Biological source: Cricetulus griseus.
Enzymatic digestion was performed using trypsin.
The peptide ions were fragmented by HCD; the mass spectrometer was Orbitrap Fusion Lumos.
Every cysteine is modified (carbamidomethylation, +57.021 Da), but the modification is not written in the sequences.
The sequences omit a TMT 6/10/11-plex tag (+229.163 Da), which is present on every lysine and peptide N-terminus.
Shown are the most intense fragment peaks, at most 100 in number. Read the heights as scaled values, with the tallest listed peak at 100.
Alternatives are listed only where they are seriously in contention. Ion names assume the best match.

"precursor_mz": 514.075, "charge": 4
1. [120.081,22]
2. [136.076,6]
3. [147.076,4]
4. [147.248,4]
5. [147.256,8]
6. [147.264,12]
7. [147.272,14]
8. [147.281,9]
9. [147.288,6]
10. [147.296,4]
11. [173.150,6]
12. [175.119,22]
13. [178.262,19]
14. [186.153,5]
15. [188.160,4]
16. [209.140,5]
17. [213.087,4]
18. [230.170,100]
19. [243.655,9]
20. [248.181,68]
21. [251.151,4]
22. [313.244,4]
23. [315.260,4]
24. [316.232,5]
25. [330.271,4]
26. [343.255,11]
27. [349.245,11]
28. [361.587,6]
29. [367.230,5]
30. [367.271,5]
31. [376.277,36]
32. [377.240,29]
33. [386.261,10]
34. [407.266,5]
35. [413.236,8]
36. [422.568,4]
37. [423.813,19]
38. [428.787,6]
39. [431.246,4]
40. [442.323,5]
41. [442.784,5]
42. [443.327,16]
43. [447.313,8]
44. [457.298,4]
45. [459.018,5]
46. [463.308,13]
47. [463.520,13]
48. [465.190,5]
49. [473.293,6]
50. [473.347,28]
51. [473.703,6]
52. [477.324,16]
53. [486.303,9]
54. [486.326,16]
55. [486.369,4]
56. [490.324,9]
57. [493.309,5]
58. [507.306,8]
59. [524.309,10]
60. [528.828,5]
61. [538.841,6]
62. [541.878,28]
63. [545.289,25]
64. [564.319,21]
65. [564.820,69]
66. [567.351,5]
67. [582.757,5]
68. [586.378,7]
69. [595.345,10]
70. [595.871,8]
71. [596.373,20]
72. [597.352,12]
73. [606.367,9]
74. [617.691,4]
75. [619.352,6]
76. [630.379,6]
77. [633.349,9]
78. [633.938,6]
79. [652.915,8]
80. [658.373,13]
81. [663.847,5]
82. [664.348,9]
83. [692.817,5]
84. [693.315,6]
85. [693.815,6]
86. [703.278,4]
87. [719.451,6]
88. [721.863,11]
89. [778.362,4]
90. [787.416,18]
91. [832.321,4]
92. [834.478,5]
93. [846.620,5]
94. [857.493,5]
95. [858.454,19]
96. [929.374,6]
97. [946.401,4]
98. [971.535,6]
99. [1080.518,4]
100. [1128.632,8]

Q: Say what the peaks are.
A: y1 at 376.277; y2++ at 367.271; y3 at 846.620; y3++ at 423.813; y4++ at 473.347; y5++ at 541.878; y5+++ at 361.587; y7++ at 633.938; b3 at 431.246; b4 at 545.289; b5 at 658.373; b6 at 787.416; b7 at 858.454; b8 at 971.535; b3-H2O at 413.236; a5 at 630.379; whole tag at 230.170

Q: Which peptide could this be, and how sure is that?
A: GSGNLEAIHVIKK
Conf.: high
Alternative assignments: n/a

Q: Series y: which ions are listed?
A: y1, y2, y3, y4, y5 and y7.

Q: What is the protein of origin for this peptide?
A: T-complex protein 1 subunit beta (Cct2, G3HZ42), residues 192 to 204.

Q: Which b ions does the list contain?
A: b3, b4, b5, b6, b7 and b8.